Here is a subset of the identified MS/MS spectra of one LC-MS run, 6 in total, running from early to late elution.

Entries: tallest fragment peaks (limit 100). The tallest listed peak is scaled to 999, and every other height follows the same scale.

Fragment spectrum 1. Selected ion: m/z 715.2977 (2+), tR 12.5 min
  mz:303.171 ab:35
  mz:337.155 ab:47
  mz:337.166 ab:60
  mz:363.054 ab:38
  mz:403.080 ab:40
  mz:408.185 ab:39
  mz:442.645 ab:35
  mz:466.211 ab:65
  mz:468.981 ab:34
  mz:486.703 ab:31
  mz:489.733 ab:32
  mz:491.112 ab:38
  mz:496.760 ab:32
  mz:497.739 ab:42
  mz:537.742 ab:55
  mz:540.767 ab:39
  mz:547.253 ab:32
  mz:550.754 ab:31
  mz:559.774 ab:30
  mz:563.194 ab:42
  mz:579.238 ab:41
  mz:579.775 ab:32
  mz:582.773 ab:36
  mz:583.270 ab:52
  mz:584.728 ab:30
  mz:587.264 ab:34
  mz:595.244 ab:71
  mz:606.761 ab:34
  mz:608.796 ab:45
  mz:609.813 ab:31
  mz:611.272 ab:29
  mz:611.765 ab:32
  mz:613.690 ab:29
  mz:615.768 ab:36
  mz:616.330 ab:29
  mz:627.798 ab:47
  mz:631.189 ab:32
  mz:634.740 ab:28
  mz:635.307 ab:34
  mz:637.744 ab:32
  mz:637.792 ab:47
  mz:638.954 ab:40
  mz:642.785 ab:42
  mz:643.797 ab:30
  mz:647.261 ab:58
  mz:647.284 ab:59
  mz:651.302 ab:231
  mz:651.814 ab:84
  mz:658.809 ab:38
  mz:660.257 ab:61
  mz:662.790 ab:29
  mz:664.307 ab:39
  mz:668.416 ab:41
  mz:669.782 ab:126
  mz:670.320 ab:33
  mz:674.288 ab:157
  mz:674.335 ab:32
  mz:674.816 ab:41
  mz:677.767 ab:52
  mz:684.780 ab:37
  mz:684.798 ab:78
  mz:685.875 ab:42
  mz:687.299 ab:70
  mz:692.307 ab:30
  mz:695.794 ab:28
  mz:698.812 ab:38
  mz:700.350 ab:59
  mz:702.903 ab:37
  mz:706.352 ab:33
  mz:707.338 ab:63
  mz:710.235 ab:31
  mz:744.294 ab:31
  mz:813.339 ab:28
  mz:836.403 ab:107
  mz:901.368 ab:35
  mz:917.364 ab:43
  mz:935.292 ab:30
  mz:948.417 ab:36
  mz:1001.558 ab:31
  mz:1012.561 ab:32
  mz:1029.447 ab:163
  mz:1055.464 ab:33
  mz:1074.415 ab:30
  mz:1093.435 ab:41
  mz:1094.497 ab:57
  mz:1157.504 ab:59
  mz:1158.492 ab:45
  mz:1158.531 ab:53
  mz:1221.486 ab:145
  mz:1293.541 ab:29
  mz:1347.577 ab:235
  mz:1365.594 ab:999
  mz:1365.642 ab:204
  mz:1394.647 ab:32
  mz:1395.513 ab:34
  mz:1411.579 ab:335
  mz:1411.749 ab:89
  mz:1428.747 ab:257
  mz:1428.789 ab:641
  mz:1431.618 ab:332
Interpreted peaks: y2 = 303.17 | y4 = 587.26 | y8 = 1093.44 | y9 = 1221.49 | b3 = 337.17 | b4 = 466.21 | b5 = 595.24 | y5-H2O = 670.32
First choice: HAQEEM[Oxidation]THM[Oxidation]QR (confidence 0.90)
Molecular formula: C55H88N20O21S2
Order not fixed by the main ion series: H1-A2, M6-T7, H8-M9, Q10-R11

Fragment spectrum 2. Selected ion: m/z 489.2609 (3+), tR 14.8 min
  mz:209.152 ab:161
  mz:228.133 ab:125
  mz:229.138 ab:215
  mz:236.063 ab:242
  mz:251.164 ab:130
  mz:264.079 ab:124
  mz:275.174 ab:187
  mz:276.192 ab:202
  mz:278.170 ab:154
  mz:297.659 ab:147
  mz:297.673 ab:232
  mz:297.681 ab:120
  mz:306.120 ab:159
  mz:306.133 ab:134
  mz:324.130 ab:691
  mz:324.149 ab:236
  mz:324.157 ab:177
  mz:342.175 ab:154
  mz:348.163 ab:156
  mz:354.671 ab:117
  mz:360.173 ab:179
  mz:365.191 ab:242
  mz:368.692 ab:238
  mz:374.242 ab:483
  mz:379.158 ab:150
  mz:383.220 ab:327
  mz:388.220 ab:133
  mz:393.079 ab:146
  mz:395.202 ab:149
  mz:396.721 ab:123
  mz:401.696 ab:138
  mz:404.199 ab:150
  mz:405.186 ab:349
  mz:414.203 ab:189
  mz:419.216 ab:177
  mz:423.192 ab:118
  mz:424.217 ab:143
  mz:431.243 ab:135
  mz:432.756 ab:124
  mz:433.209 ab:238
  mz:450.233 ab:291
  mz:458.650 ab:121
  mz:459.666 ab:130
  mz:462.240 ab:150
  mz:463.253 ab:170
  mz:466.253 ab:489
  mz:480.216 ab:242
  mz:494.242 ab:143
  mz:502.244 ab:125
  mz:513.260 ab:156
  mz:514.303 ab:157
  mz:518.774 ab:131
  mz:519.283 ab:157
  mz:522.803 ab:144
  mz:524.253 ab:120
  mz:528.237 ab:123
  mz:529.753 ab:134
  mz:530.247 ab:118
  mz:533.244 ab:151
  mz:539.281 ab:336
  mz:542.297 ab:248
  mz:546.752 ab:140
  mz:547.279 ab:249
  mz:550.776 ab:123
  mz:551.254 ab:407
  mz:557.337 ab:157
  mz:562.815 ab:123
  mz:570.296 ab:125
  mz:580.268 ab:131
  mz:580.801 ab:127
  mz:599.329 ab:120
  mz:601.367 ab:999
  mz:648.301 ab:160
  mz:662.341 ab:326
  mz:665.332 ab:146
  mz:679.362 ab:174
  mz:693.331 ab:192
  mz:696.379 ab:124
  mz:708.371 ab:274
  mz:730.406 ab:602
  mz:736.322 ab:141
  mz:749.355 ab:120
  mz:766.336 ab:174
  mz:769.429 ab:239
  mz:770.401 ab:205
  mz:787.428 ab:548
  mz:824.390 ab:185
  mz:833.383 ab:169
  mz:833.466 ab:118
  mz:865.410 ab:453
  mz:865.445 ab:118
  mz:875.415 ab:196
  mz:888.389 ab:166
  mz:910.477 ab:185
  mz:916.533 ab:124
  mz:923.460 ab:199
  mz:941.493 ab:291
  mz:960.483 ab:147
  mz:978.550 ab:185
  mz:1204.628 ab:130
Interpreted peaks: y3 = 275.17 | y4 = 374.24 | y6 = 601.37 | y7 = 730.41 | y8 = 787.43 | b3 = 324.13 | b4 = 423.19 | b5 = 551.25 | b6 = 679.36 | b7 2+ = 368.69 | b8 = 865.41 | b8 2+ = 433.21 | y8-H2O = 769.43 | y8-NH3 = 770.40 | y11-H2O 2+ = 562.82 | b3-H2O = 306.12 | b4-H2O = 405.19 | b5-H2O = 533.24 | b7-NH3 2+ = 360.17 | b9-H2O = 960.48 | a4 = 395.20 | VGA internal = 228.13 | NVGA internal = 342.18 | HVQ internal = 365.19 | DHVQ internal = 480.22
First choice: ADHVQKGEINVGAK (confidence 0.99)
Molecular formula: C62H104N20O21
Order not fixed by the main ion series: A1-H3, I9-N10, G12-K14

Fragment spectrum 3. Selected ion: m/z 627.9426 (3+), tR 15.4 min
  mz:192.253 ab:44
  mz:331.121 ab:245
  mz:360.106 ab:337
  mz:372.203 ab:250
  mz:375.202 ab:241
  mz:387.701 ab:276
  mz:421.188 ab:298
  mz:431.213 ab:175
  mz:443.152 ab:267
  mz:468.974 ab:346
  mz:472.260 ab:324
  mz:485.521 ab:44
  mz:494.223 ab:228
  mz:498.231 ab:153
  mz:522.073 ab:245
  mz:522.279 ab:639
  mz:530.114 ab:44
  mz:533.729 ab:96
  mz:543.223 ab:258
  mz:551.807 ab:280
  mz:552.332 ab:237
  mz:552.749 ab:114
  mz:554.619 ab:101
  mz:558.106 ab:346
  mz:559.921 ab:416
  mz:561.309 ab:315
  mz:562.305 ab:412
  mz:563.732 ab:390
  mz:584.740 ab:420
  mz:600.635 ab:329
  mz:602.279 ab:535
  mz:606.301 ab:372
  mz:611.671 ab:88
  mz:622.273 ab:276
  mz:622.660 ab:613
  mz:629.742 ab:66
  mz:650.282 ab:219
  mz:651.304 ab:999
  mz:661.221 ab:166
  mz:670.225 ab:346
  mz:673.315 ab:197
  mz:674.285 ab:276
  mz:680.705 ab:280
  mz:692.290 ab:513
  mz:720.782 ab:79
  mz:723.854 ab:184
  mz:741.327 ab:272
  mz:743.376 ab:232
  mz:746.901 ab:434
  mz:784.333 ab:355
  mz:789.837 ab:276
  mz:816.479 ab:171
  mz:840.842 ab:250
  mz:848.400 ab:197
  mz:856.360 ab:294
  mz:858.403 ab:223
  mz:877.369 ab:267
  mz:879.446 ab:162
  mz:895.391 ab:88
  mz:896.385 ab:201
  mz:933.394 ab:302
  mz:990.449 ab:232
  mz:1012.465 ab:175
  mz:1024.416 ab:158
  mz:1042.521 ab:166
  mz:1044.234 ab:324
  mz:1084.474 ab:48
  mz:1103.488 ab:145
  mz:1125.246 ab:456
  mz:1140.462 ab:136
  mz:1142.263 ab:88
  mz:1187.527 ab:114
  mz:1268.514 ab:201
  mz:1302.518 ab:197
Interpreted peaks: y3 = 375.20 | y5 = 651.30 | y7 = 895.39 | y8 = 1024.42 | y10 = 1302.52 | y12 2+ = 784.33 | y13 2+ = 848.40 | b6 = 743.38 | b6 2+ = 372.20 | b7 = 858.40 | b8 2+ = 494.22 | b13 2+ = 789.84 | y7-H2O = 877.37 | b5-H2O = 562.31 | b7-NH3 2+ = 421.19 | b9-H2O = 1084.47 | b9-NH3 2+ = 543.22 | prec-NH3 3+ = 622.27
First choice: DAKKHYDEDEEFAER (confidence 0.99)
Molecular formula: C80H116N22O31
Order not fixed by the main ion series: D1-A2, K4-H5, D9-E10, E11-F12, E14-R15

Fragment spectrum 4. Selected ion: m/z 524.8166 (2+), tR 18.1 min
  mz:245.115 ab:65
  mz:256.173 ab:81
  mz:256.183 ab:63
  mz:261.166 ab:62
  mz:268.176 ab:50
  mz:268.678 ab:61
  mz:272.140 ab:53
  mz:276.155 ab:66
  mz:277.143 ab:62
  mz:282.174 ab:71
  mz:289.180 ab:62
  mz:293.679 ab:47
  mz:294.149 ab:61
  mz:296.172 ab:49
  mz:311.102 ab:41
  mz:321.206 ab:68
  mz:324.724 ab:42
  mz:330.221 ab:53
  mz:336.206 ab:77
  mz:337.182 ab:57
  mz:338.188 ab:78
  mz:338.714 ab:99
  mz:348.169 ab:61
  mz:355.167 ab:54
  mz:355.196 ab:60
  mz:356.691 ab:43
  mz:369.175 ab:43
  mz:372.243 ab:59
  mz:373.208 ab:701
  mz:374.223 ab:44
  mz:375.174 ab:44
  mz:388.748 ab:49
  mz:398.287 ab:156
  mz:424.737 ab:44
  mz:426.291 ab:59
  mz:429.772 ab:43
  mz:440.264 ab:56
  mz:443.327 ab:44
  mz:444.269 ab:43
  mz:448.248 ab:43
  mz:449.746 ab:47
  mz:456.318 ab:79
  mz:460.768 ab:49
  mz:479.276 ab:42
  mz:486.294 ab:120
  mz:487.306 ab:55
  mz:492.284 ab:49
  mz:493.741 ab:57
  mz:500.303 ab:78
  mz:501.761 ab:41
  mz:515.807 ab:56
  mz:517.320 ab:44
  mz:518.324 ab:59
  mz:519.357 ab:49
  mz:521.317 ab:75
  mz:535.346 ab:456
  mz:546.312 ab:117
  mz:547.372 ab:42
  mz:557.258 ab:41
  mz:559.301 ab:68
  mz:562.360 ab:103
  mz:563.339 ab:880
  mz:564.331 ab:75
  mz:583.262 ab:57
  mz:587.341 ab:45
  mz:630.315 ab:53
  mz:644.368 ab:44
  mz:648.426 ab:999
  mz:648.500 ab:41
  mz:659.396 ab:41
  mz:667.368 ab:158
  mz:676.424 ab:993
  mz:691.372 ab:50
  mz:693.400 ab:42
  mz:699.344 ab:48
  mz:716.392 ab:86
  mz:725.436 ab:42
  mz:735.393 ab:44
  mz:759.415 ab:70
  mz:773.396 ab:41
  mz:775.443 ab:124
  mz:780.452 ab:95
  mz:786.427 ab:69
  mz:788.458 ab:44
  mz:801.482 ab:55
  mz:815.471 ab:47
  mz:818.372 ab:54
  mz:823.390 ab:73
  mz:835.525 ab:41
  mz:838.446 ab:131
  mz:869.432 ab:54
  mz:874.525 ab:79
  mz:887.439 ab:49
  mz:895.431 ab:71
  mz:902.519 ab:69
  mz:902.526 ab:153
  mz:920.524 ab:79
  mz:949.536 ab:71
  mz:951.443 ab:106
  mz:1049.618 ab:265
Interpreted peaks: y2 = 276.16 | y3 = 373.21 | y4 = 486.29 | b2 = 256.17 | b5 = 563.34 | b5 2+ = 282.17 | b6 = 676.42 | b6 2+ = 338.71 | b8 = 902.52 | y3-H2O = 355.20 | y7-H2O = 775.44 | b3-NH3 = 296.17 | b5-NH3 = 546.31 | b6-NH3 = 659.40 | a5 = 535.35 | a6 = 648.43 | a8 = 874.53 | prec-H2O 2+ = 515.81
First choice: VRGLHLPEK (confidence 0.99)
Molecular formula: C47H81N15O12
Order not fixed by the main ion series: V1-R2, G3-H5

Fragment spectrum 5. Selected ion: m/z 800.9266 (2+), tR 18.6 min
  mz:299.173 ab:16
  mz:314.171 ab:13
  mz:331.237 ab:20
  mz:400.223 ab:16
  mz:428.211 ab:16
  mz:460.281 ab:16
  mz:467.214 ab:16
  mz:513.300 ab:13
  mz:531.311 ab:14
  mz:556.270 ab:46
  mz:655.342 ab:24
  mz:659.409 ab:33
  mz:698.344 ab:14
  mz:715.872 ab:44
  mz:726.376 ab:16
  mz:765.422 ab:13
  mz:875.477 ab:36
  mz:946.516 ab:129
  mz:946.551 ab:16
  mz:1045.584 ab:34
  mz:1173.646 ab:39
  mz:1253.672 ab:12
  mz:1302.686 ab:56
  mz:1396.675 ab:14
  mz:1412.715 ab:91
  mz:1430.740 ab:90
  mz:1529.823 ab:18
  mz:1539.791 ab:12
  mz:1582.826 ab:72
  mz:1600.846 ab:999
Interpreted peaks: y3 = 331.24 | y4 = 460.28 | y5 = 531.31 | y6 = 659.41 | y8 = 875.48 | y9 = 946.52 | y10 = 1045.58 | y11 = 1173.65 | y12 = 1302.69 | y13 = 1430.74 | y13 2+ = 715.87 | y14 = 1529.82 | y14 2+ = 765.42 | b3 = 299.17 | b4 = 428.21 | b5 = 556.27 | b6 = 655.34 | b7 = 726.38 | y5-H2O = 513.30 | y13-H2O = 1412.72 | prec = 1600.85 | AEL internal = 314.17
First choice: AVQEQVASEKAELAK (confidence 0.99)
Molecular formula: C68H117N19O25
Order not fixed by the main ion series: S8-E9, L13-K15

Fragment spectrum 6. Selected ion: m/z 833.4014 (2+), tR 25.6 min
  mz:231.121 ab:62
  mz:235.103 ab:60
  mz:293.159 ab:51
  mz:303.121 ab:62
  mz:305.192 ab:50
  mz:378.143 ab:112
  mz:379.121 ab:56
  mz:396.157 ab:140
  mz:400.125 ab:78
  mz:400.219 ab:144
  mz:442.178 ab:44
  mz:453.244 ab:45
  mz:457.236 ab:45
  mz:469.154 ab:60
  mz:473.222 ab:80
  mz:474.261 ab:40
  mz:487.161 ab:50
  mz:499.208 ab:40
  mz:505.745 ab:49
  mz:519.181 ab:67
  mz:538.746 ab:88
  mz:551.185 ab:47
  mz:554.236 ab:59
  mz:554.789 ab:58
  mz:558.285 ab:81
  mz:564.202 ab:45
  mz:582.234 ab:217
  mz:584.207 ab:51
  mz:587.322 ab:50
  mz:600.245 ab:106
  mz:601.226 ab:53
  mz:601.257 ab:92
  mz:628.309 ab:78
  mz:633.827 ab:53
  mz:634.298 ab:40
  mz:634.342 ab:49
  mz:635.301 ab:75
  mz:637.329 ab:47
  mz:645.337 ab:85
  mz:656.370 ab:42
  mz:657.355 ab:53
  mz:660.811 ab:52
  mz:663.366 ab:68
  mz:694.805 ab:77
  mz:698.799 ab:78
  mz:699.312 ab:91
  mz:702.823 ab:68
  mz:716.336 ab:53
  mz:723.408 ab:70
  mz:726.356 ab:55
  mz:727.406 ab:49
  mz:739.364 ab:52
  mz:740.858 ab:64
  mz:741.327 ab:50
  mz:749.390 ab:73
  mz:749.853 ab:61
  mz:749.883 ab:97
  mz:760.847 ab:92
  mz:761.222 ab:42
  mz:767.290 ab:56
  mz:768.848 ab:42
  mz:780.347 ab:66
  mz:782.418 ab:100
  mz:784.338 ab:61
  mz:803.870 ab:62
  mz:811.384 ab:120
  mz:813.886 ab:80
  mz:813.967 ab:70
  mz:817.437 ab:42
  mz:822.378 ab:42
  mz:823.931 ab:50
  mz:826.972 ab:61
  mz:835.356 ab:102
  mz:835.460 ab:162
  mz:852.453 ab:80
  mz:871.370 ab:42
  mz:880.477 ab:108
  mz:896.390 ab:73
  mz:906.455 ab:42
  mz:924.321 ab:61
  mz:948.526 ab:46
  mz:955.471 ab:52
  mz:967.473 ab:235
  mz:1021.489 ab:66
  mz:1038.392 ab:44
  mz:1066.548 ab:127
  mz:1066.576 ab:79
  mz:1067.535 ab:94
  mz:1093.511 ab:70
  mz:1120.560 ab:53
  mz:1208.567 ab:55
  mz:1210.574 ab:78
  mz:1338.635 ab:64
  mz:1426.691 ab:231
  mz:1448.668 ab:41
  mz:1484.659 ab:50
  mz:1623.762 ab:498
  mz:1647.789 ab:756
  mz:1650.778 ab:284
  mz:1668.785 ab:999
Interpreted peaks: y8 = 852.45 | y9 = 967.47 | y10 = 1066.55 | y12 2+ = 633.83 | y13 = 1426.69 | b3 = 400.13 | b4 = 487.16 | b5 = 600.25 | b6 = 699.31 | b8 = 871.37 | b13 = 1448.67 | b4-H2O = 469.15 | b5-H2O = 582.23
First choice: [Gln->pyro-Glu]-QQC[Carbamidomethyl]SLVDGKNTFSAK (confidence 0.90)
Molecular formula: C70H112N20O25S
Order not fixed by the main ion series: Q1-Q2, K9-S13, A14-K15

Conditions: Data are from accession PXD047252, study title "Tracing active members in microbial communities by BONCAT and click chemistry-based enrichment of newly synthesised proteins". Species listed for the study: Saccharomyces cerevisiae and Escherichia coli str. K-12 substr. W3110. The study develops a workflow to enrich newly synthesised proteins labelled by BONCAT (azidohomoalanine) using click chemistry and streptavidin affinity capture for metaproteomics. It was tested on a mixture of AHA-labelled E. coli shifted from glucose to lactose and unlabelled yeast. It was then applied to a laboratory biogas reactor community shifted from glucose to ethanol. Sample conditions: extract: newly synthesised protein eluate (amino acid-blocked streptavidin beads). The proteins were cleaved with trypsin. Instrument = Bruker Daltonics timsTOF series.